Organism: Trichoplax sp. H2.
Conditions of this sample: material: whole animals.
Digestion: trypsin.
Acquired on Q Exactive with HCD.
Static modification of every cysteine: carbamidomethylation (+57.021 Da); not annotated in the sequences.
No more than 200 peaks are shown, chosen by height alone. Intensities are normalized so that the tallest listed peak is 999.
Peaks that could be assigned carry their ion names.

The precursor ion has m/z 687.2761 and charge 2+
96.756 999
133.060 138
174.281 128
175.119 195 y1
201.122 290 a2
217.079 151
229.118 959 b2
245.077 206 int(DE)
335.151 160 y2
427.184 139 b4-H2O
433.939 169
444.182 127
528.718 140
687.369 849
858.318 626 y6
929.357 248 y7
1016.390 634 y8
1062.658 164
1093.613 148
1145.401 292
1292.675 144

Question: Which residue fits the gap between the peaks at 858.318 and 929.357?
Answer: The gap comes to 71.039. The residue that fits is alanine (A), residue mass 71.037.

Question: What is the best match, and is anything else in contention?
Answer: LDESACSEFCR
Assignment confidence: near certain
Other candidates: none

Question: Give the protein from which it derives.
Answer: BIG2 domain-containing protein (TRIADDRAFT_51962, B3RLC9, Trichoplax adhaerens), residues 1767 to 1777.